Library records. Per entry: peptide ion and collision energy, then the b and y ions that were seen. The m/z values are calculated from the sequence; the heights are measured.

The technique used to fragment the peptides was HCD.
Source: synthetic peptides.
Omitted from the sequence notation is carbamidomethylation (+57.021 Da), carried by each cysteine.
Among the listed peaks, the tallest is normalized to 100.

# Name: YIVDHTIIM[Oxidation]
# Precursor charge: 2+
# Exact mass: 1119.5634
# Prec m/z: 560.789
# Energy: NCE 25
| mass/charge | I (%) | annotation |
| --- | --- | --- |
| 166.053 | 100 | y1 |
| 277.155 | 37 | b2 |
| 279.137 | 55 | y2 |
| 376.223 | 2 | b3 |
| 392.221 | 1 | y3 |
| 421.724 | 2 | b7(2+) |
| 422.715 | 2 | y7(2+) |
| 478.266 | 1 | b8(2+) |
| 479.257 | 1 | y8(2+) |
| 493.269 | 2 | y4 |
| 628.309 | 4 | b5 |
| 630.328 | 4 | y5 |
| 729.357 | 13 | b6 |
| 745.355 | 11 | y6 |
| 842.441 | 43 | b7 |
| 844.423 | 86 | y7 |
| 955.525 | 59 | b8 |
| 957.507 | 7 | y8 |

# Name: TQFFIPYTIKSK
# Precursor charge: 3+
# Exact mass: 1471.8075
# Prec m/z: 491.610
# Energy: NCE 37
| mass/charge | I (%) | annotation |
| --- | --- | --- |
| 147.113 | 6 | y1 |
| 230.114 | 100 | b2 |
| 234.145 | 27 | y2 |
| 288.689 | 2 | y5(2+) |
| 362.240 | 43 | y3 |
| 377.182 | 45 | b3 |
| 418.747 | 31 | y7(2+) |
| 475.324 | 17 | y4 |
| 524.250 | 11 | b4 |
| 576.372 | 39 | y5 |
| 637.334 | 3 | b5 |
| 739.435 | 20 | y6 |
| 836.488 | 44 | y7 |
| 949.572 | 4 | y8 |

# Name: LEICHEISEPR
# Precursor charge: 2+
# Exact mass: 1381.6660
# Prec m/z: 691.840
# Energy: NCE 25
| mass/charge | I (%) | annotation |
| --- | --- | --- |
| 175.119 | 5 | y1 |
| 243.134 | 36 | b2 |
| 272.172 | 100 | y2 |
| 356.218 | 11 | b3 |
| 401.214 | 6 | y3 |
| 434.220 | 10 | y7(2+) |
| 488.246 | 25 | y4 |
| 514.235 | 38 | y8(2+) |
| 516.249 | 6 | b4 |
| 570.777 | 78 | y9(2+) |
| 601.330 | 23 | y5 |
| 635.298 | 23 | y10(2+) |
| 653.308 | 15 | b5 |
| 730.373 | 28 | y6 |
| 782.350 | 20 | b6 |
| 867.432 | 38 | y7 |
| 895.434 | 18 | b7 |
| 982.466 | 6 | b8 |
| 1027.463 | 31 | y8 |
| 1111.509 | 41 | b9 |
| 1140.547 | 15 | y9 |

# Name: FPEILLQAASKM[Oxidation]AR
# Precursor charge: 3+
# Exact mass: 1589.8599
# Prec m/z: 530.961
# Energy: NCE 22
| mass/charge | I (%) | annotation |
| --- | --- | --- |
| 245.128 | 22 | b2 |
| 496.271 | 22 | y9(2+) |
| 552.813 | 33 | y10(2+) |
| 609.355 | 33 | y11(2+) |
| 673.877 | 100 | y12(2+) |
| 722.403 | 56 | y13(2+) |

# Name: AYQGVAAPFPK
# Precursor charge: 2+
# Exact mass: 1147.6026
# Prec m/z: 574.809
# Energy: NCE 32
| mass/charge | I (%) | annotation |
| --- | --- | --- |
| 147.113 | 6 | y1 |
| 235.108 | 31 | b2 |
| 244.166 | 87 | y2 |
| 363.166 | 11 | b3 |
| 391.234 | 7 | y3 |
| 420.188 | 13 | b4 |
| 457.758 | 3 | y9(2+) |
| 488.287 | 84 | y4 |
| 519.256 | 2 | b5 |
| 559.324 | 36 | y5 |
| 590.293 | 1 | b6 |
| 630.361 | 68 | y6 |
| 729.429 | 17 | y7 |
| 786.451 | 100 | y8 |
| 914.509 | 24 | y9 |